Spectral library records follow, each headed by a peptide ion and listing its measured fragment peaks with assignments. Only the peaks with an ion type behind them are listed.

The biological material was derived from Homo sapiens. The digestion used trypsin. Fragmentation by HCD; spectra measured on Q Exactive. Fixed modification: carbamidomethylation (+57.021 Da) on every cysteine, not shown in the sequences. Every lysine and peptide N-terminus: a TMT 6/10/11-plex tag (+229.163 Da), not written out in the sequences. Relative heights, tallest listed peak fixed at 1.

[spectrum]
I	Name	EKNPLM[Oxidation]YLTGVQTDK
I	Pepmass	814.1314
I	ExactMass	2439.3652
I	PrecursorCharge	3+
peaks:
101.071[0.13] imm Q | 136.075[0.18] imm Y | 230.169[0.94] intact tag | 359.212[0.15] b(1) | 376.275[1.00] y(1)
415.759[0.56] b(3)²⁺ | 464.286[0.34] b(4)²⁺ | 491.301[0.30] y(2) | 520.828[0.90] b(5)²⁺ | 592.349[0.54] y(3)
594.345[0.81] b(6)²⁺ | 675.876[0.39] b(7)²⁺ | 703.381[0.15] y(4)-NH3 | 720.407[0.45] y(4) | 732.419[0.17] b(8)²⁺
819.477[0.12] y(5) | 830.512[0.29] b(3) | 876.497[0.51] y(6) | 977.544[0.54] y(7) | 1040.649[0.12] b(5)
1090.628[0.12] y(8)
Match probability: 99%

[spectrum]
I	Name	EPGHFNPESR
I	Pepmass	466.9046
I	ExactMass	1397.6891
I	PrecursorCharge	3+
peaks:
110.072[1.00] imm H | 112.087[0.03] imm R-NH3 | 120.081[0.28] imm F | 158.092[0.04] y(1)-NH3 | 175.119[0.09] y(1)
199.108[0.04] internal PE-CO | 227.103[0.04] internal PE | 230.170[0.09] intact tag | 244.627[0.03] y(4)²⁺ | 245.124[0.05] y(2)-NH3
262.151[0.23] y(2) | 325.677[0.16] b(4)²⁺ | 331.217[0.06] a(1) | 359.213[0.22] b(1) | 391.193[0.03] y(3)
456.232[0.03] b(6)²⁺ | 456.266[0.05] b(2) | 470.234[0.02] y(4)-H2O | 471.219[0.08] y(4)-NH3 | 485.292[0.07] a(3)
488.246[0.28] y(4) | 513.287[0.60] b(3) | 585.262[0.06] y(5)-NH3 | 602.289[0.14] y(5) | 622.350[0.05] a(4)
650.346[0.10] b(4) | 749.357[0.14] y(6)
Match probability: 99%

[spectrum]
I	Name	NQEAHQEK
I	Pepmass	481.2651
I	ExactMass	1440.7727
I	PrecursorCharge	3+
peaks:
101.071[0.06] imm Q | 102.055[0.08] imm E | 110.072[1.00] imm H | 181.108[0.04] internal AH-CO | 209.103[0.06] internal AH
230.170[0.19] intact tag | 266.124[0.03] internal HQ | 308.187[0.05] y(3)-H2O²⁺ | 344.213[0.07] b(1) | 376.276[0.19] y(1)
385.721[0.05] y(4)²⁺ | 405.209[0.04] b(5)²⁺ | 444.277[0.04] a(2) | 469.238[0.04] b(6)²⁺ | 472.272[0.21] b(2)
475.590[0.05] precursor-NH3³⁺ | 487.308[0.03] y(2)-H2O | 505.319[0.26] y(2) | 573.320[0.11] a(3) | 601.315[0.43] b(3)
615.366[0.05] y(3)-H2O | 616.350[0.15] y(3)-NH3 | 633.377[0.27] y(3) | 644.356[0.11] a(4) | 672.352[0.39] b(4)
770.436[0.04] y(4) | 781.415[0.04] a(5) | 809.408[0.05] b(5)
Match probability: 99%

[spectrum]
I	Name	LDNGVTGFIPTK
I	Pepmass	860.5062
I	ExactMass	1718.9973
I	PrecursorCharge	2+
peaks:
120.080[0.13] imm F | 230.169[0.84] intact tag | 315.258[0.16] a(1) | 343.253[0.20] b(1) | 376.275[0.37] y(1)
458.280[0.31] b(2) | 477.323[0.07] y(2) | 572.323[0.09] b(3) | 574.375[1.00] y(3) | 629.345[0.20] b(4)
687.459[0.13] y(4) | 700.419[0.16] a(5) | 728.413[0.17] b(5) | 829.459[0.09] b(6) | 851.498[0.05] precursor-H2O²⁺
851.991[0.06] precursor-NH3²⁺ | 886.481[0.21] b(7) | 891.550[0.07] y(6) | 992.597[0.11] y(7) | 1005.555[0.21] a(8)
1033.549[0.43] b(8) | 1118.640[0.07] a(9) | 1146.633[0.26] b(9)
Match probability: 99%